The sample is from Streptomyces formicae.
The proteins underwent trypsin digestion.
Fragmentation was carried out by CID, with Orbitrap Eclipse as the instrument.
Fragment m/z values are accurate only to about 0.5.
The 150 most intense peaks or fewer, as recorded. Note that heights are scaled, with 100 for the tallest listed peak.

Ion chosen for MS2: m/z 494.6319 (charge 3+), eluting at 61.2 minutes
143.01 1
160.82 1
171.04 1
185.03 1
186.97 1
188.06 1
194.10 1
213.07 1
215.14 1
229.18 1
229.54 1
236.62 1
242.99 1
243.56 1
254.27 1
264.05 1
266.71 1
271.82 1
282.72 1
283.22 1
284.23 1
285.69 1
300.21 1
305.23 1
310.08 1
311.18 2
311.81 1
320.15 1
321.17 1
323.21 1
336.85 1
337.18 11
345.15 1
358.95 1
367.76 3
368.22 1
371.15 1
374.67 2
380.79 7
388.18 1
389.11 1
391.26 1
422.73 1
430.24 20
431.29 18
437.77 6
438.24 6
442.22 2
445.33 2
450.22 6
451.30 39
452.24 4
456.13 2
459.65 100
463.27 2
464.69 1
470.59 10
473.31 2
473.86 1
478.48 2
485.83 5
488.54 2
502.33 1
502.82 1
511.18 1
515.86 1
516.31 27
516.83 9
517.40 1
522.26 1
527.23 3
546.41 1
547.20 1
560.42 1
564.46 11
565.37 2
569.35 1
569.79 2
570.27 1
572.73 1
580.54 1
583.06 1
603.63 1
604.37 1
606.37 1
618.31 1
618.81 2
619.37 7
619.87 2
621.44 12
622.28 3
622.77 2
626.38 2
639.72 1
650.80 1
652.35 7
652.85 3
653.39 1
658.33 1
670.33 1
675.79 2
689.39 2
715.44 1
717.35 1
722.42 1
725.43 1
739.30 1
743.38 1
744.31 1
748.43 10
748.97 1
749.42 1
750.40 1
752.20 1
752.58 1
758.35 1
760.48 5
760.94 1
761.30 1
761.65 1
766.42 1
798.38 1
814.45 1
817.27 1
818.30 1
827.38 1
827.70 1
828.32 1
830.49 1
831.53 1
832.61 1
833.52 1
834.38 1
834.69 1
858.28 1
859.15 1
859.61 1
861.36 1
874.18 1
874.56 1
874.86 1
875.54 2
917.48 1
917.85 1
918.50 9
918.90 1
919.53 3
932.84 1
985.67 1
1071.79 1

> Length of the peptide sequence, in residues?
Residues: 8.

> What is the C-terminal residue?
It is lysine (K).

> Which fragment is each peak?
y1 +K[TMTpro] 451.30, y2 +I 564.46, y3 +G 621.44, y4++ +I 367.76, b3 +[TMTpro]-NAE 619.37, b4 +E 748.43, b6 +IG 918.50, b6++ 459.65, b7++ +I 516.31, y1 M+1 452.24, y2 M+1 565.37, y3 M+1 622.28

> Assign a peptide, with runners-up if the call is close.
1. [TMTpro]-NAEEIGIK[TMTpro] (99%)

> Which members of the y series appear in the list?
y1, y2, y3 and y4.

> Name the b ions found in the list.
b3, b4, b6 and b7.

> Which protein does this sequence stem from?
Uncharacterized protein (KY5_2737, A0A291Q8E5), residues 161 to 168.